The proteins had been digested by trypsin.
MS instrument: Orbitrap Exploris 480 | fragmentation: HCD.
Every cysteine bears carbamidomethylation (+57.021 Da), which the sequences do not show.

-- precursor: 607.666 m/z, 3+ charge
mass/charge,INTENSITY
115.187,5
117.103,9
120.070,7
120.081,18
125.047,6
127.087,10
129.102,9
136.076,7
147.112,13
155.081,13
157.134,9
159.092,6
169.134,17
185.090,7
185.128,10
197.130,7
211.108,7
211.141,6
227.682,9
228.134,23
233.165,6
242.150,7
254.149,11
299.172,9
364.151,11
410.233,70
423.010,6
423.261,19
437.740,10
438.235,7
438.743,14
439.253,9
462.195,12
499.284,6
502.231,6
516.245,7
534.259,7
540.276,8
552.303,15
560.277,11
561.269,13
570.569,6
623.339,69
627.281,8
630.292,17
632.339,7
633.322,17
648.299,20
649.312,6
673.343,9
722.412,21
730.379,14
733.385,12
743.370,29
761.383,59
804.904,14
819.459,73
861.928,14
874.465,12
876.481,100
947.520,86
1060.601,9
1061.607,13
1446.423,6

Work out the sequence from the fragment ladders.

For the precursor at m/z 607.666 in charge state 3+, the neutral mass is 1819.976 Da.

y series (read from the C-terminus; start 19.018, water plus a proton):
y1 147.112: +128.094 = K
y3 423.261: +276.149 = maybe L/I + Y; order not shown
y4 552.303: +129.042 = E
y5 623.339: +71.036 = A
y6 722.412: +99.073 = V
y7 819.459: +97.047 = P
y8 876.481: +57.022 = G
y9 947.520: +71.039 = A
y10 1060.601: +113.081 = L/I
MH+ - last y ion: 760.38 = an unassigned stretch

Beginning at a proton (1.007), read the b ions from the N-terminus:
b2 228.134: +227.127 = maybe A + R, or L/I + N, or Q + V; order not shown
b3 299.172: +71.038 = A
b5 561.269: +262.097 = maybe D + F, or M + M; order not shown
b6 648.299: +87.030 = S
b7 761.383: +113.084 = L/I
b8 874.465: +113.082 = L/I

Partial sequence: <gap 227.127>A<gap 262.097>SLLAGPVAE<gap 276.149>K. L = Leu or Ile.

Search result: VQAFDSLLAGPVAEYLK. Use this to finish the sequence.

- VQ: calculated 227.127, observed 227.127
- FD: calculated 262.095, observed 262.097
- YL: calculated 276.147, observed 276.149
Its calculated mass is 1819.972 Da, and the precursor gives 1819.976.

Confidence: 0.99
Peak annotations: F immonium 120.081; internal GP-CO 127.087; y1-H2O 129.102; Y immonium 136.076; y1 147.112; internal GP 155.081; internal LA-CO 157.134; internal PV-CO 169.134; internal LA 185.128; internal PV 197.130; b2-NH3 211.108; b2 228.134; internal LAG 242.150; internal GPV 254.149; b3 299.172; internal AEY 364.151; y7++ 410.233; y3 423.261; y8++ 438.743; internal QAFD 462.195; y4 552.303; b5 561.269; y5 623.339; b6-H2O 630.292; b6 648.299; y6 722.412; a7 733.385; b7-H2O 743.370; b7 761.383; y7 819.459; b8 874.465; y8 876.481; y9 947.520; y10 1060.601